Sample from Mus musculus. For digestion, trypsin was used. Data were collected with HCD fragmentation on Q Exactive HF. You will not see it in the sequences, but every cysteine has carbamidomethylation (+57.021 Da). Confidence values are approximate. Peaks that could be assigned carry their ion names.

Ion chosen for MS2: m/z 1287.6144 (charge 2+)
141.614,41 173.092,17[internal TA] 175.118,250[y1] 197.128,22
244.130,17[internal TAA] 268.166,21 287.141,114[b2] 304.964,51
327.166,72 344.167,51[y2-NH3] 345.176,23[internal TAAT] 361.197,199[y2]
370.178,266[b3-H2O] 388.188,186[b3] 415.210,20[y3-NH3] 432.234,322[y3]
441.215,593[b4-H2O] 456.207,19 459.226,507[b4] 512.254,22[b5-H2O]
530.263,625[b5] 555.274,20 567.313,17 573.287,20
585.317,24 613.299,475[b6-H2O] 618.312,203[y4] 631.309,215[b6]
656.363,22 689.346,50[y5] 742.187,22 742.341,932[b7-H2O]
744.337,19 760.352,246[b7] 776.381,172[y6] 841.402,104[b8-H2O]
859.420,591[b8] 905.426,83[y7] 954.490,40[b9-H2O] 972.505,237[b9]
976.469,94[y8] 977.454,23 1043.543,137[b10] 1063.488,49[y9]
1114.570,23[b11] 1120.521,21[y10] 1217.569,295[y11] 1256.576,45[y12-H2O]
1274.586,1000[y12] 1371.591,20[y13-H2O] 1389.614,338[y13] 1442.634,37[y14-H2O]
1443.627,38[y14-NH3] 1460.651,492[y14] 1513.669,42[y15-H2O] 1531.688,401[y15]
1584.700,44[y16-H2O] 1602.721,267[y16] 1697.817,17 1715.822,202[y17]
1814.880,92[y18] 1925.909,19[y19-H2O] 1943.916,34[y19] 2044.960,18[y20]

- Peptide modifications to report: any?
  Yes. The peptide carries the following: acetylation on the N-terminus.

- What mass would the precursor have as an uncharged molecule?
  2573.214 Da = 2 × (m/z − 1.00728).

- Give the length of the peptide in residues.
  A total of 25 residues.

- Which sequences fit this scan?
  (+42.01)-MLTAATEVLAAADGPGSAESAWAWR, probability 99%

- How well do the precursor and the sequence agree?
  Theoretical m/z = 1287.6183, thus error = -3.0 ppm.

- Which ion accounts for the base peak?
  The peak at m/z 1274.586 is assigned to y12, which represents the last 12 residues (GPGSAESAWAWR), charge 1+.